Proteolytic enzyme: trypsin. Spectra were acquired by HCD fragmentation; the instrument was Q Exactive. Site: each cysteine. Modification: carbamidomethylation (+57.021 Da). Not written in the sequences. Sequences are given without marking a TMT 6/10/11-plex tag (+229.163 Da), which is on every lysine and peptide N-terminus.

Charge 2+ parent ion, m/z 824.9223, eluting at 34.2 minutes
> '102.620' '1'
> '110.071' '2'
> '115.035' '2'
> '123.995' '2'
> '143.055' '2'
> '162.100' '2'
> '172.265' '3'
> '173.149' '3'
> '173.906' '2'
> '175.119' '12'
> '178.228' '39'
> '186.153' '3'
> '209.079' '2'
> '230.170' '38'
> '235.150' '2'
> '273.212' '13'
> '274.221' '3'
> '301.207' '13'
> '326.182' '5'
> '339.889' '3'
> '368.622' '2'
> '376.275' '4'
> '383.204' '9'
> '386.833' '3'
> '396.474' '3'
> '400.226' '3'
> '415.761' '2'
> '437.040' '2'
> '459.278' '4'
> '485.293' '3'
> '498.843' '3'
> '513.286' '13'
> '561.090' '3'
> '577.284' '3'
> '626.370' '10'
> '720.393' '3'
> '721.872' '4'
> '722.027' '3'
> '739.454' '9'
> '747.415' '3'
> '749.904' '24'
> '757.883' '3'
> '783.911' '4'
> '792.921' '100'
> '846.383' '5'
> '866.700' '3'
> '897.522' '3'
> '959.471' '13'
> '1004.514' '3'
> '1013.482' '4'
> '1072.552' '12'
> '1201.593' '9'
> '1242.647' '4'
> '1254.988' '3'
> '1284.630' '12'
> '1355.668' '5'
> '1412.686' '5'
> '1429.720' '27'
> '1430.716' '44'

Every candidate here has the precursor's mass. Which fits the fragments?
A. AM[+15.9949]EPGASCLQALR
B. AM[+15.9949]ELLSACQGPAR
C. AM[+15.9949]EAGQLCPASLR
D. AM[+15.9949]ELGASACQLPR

Candidate B.

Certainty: 99%
Fragment ions: {"175.119": "y1", "400.226": "y4", "846.383": "y8", "959.471": "y9", "1072.552": "y10", "1201.593": "y11", "301.207": "b1", "577.284": "b3", "326.182": "y3-NH3", "383.204": "y4-NH3", "1284.630": "y12-CH4SO", "513.286": "b3-CH4SO", "626.370": "b4-CH4SO", "739.454": "b5-CH4SO", "897.522": "b7-CH4SO", "273.212": "a1", "792.921": "parent-CH4SO^2", "230.170": "tag ion"}